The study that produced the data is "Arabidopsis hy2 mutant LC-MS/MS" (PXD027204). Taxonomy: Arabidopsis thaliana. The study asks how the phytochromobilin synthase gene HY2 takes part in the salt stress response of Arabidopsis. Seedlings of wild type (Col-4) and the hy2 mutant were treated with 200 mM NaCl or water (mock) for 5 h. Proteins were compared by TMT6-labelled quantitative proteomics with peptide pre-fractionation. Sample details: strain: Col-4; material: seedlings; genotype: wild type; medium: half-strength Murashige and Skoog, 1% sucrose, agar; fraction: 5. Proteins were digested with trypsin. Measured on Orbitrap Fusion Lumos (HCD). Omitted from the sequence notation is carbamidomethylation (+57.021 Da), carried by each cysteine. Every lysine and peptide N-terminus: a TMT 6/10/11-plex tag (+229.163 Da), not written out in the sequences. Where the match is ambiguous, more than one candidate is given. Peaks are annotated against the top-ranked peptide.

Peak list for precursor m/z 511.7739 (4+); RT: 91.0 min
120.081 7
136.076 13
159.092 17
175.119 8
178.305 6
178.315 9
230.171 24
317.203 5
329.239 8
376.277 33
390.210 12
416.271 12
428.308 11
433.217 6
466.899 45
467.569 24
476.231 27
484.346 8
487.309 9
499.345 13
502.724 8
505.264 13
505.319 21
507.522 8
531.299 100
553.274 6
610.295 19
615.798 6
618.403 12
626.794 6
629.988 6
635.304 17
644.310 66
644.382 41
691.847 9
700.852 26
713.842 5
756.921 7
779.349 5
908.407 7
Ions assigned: y1 +K (376.28), y2 +E (505.32), y3 +L (618.40), y9++ (615.80), y10++ +G (644.31), y11++ +I (700.85), b1 +S (317.20), b2 +V (416.27), b3 +D (531.30), b4 +I (644.38), y2-H2O (487.31), y5-NH3++ (433.22), y10-H2O++ (635.30), y11-H2O++ (691.85), parent-NH3++++ (507.52), immonium F (120.08), cleaved tag (230.17)
Rank 1: SVDIIGFGSGPELEK, carrying a calcium ion in place of two protons (+37.947 Da) at an undetermined site
Est. probability: 90%
Observed mass: 2043.066 Da